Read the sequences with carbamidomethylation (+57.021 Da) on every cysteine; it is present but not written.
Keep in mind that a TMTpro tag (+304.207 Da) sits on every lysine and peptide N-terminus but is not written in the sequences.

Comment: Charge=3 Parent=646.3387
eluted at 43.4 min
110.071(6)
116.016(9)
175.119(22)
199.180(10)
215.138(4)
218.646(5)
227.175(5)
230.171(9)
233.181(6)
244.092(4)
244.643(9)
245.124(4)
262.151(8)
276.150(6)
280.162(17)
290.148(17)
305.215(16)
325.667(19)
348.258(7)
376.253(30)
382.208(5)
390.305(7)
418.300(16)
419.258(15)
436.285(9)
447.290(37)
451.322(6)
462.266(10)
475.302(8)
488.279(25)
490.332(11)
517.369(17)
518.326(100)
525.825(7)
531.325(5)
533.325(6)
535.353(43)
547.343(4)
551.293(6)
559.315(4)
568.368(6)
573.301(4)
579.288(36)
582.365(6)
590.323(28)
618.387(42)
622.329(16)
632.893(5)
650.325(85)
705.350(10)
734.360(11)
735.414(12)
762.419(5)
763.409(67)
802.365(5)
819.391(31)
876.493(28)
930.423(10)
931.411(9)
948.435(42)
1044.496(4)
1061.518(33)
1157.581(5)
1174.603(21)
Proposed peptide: NCAILIENDQSISR
Match probability: 99%
Modified residues: only the fixed ones | Calculated monoisotopic mass: 1936.0009 Da | Intensity explained: 51% | Backbone bonds with an ion: 12 of 13 | Protein's organism: Homo sapiens | Order taken from the database: S11-I12
Peaks accounted for: b3 = 650.325; b4 = 763.409; y8 = 948.435; b2 = 579.288; y9 = 1061.518; y7 = 819.391; b5 = 876.493; y5 = 590.323; y1 = 175.119; y10 = 1174.603; a3 = 622.329; cleaved tag = 305.215; b1 = 419.258; a4 = 735.414; y4 = 462.266; internal IL-CO = 199.180; y8-H2O = 930.423; y6 = 705.350; y8-NH3 = 931.411; y2 = 262.151; a2 = 551.293; y10-NH3 = 1157.581; y7-NH3 = 802.365; internal IL = 227.175; y2-NH3 = 245.124; y5-NH3 = 573.301; internal EN = 244.092; y9-NH3 = 1044.496

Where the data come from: In terms of species, the sample is from Homo sapiens. Digestion protease: trypsin. Ion dissociation was performed by HCD.